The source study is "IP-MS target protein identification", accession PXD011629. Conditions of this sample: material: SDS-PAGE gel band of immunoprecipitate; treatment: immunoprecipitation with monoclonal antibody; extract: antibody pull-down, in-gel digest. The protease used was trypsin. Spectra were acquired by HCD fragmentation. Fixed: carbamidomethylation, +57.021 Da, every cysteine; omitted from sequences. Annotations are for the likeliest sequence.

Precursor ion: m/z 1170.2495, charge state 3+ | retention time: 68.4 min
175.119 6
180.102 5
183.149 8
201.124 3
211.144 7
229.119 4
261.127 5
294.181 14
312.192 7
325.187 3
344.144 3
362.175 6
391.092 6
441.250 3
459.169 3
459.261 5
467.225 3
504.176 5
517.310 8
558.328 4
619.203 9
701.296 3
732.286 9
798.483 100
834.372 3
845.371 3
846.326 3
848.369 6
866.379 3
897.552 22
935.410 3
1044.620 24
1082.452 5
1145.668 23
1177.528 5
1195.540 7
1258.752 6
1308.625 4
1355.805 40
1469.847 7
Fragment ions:
| m/z | ion |
|---|---|
| 175.119 | y1+ |
| 517.310 | y5+ |
| 798.483 | y8+ |
| 897.552 | y9+ |
| 1044.620 | y10+ |
| 1145.668 | y11+ |
| 1258.752 | y12+ |
| 1355.805 | y13+ |
| 1469.847 | y14+ |
| 261.127 | b2+ |
| 362.175 | b3+ |
| 866.379 | b7+ |
| 1082.452 | b9+ |
| 1195.540 | b10+ |
| 1308.625 | b11+ |
| 701.296 | b6-H2O+ |
| 848.369 | b7-H2O+ |
| 1177.528 | b10-H2O+ |
| 183.149 | PL-CO internal |
| 201.124 | DL-CO internal |
| 211.144 | PL internal |
| 229.119 | DL internal |
| 294.181 | PLT-H2O internal |
| 312.192 | PLT internal |
| 325.187 | LNP internal |
| 344.144 | DDL internal |
| 391.092 | CDD internal |
| 459.169 | DDLD internal |
| 459.261 | PLTF internal |
| 504.176 | LCDD internal |
| 558.328 | PLTFV internal |
Leading candidate: LM[Oxidation]TPEMFSEILCDDLDLNPLTFVPAIASAIR, 0.99
Mods: oxidation on M2; Precursor error: -2.1 ppm; Explained intensity: 90%; Cleavages seen: 15 of 30; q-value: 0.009